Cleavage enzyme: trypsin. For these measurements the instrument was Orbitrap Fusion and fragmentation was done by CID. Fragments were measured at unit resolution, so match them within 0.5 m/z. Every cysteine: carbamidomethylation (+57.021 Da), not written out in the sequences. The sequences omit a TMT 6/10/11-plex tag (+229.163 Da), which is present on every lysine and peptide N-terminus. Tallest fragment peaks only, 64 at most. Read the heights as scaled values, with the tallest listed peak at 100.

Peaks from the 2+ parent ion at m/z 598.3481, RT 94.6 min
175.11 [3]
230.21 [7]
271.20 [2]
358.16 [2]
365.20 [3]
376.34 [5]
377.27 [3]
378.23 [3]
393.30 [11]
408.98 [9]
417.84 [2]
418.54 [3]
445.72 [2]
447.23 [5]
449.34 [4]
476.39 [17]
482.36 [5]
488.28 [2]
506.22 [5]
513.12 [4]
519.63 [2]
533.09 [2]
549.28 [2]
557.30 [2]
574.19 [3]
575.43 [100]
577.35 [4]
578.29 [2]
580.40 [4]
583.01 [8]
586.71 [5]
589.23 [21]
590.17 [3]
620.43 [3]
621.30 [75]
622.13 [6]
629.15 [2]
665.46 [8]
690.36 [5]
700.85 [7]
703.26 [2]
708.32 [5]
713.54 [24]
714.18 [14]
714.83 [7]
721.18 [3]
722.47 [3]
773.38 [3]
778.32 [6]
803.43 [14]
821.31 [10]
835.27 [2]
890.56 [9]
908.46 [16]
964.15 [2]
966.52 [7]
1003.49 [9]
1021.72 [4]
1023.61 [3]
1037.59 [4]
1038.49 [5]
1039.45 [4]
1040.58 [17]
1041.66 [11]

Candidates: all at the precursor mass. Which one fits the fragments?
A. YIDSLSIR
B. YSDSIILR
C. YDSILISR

A, YIDSLSIR.

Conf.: secure, 99%
Annotated peaks: 175.11: y1 | 271.20: y2-NH3 | 358.16: y3-NH3 | 365.20: a1 | 393.30: b1 | 506.22: b2 | 557.30: y5-H2O | 575.43: y5 | 589.23: p-H2O²⁺ | 621.30: b3 | 622.13: b3+i | 708.32: b4 | 803.43: y7 | 821.31: b5 | 890.56: b6-H2O | 908.46: b6 | 1003.49: b7-H2O | 1021.72: b7